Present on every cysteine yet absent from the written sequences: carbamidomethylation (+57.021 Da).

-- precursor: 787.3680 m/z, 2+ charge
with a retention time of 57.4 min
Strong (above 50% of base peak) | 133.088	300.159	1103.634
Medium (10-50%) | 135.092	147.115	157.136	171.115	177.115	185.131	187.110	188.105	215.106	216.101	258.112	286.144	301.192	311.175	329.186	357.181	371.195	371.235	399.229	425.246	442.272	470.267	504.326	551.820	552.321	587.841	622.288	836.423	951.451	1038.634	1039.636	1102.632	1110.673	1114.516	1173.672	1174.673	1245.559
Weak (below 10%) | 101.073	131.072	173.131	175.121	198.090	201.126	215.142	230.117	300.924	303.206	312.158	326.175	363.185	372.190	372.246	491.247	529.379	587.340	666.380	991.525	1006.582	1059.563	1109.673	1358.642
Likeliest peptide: NTLMYDTLMQMGR, 90%
Modified residues: none
Matched intensity: 20%
Cleavages seen: 9 of 12
Organism: Carnobacterium divergens
Observed mass: 1572.721 Da
Residues the ladder does not order: N1-T2, T7-L8, M11-G12
Matched peaks: 1114.516 [y9], 329.186 [b3], 1245.559 [y10], 216.101 [b2], 951.451 [y8], 311.175 [b3-H2O], 836.423 [y7], 622.288 [y5], 301.192 [a3], 188.105 [a2], 1358.642 [y11], 198.090 [b2-H2O], 491.247 [y4], 312.158 [b3-NH3], 101.073 [imm. Q], 363.185 [y3], 175.121 [y1]
Looks chimeric with: LADVAPTM(+15.99)LDLLGVK/2 at m/z 786.45, with 147.115 [y1], 185.131 [b2], 300.159 [b3], 303.206 [y3], 399.229 [b4], 470.267 [b5], 529.379 [y5], 1102.632 [y10], 1173.672 [y11]

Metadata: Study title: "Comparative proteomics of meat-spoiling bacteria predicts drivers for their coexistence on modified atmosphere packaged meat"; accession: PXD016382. Proteins were digested with trypsin. Which instrument and fragmentation? Q Exactive HF-X and HCD.